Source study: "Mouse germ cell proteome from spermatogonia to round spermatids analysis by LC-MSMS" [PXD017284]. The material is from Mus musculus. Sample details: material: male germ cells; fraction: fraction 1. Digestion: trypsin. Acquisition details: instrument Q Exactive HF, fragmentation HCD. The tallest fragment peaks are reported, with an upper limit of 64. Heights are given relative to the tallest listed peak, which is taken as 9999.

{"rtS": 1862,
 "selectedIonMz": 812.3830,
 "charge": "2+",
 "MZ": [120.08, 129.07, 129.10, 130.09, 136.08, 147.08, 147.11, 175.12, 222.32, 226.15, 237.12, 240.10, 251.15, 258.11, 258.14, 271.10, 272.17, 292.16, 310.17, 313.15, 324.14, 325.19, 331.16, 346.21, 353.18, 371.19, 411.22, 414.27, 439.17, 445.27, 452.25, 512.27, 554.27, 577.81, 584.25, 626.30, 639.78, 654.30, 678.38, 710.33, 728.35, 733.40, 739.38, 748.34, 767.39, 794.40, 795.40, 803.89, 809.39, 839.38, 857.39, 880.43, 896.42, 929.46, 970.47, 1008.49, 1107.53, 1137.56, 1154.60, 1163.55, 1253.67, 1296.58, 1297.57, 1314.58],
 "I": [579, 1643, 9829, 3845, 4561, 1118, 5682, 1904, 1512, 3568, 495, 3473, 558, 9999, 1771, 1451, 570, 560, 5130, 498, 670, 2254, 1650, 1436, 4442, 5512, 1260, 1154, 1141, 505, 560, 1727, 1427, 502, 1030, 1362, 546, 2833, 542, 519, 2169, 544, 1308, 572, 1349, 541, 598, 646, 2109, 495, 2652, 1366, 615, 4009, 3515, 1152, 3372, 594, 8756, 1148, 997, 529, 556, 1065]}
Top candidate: KSDWHIESETTYK
Estimated probability: 99%
Not ruled out: -
Bond coverage: 10 of 12
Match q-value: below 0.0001
Protein match: Synaptonemal complex protein 2 (Sycp2, Q9CUU3)
Position in protein: 697-709
Species: Mus musculus
Order not shown by the fragments: S2-D3, S8-E9
Interpreted peaks: 129.10 is y1-H2O; 147.11 is y1; 310.17 is y2; 136.08 is imm Y; 130.09 is y1-NH3; 970.47 is y8; 1107.53 is y9; 654.30 is b5; 857.39 is y7; 728.35 is y6; 512.27 is y4; 331.16 is b3; 554.27 is y9++; 626.30 is a5; 767.39 is b6; 739.38 is a6; 411.22 is y3; 439.17 is int(DWH); 1314.58 is b11; 896.42 is b7; 748.34 is y12++; 292.16 is y2-H2O; 1297.57 is b11-NH3; 1296.58 is b11-H2O; 710.33 is y6-H2O; 313.15 is b3-H2O; 839.38 is y7-H2O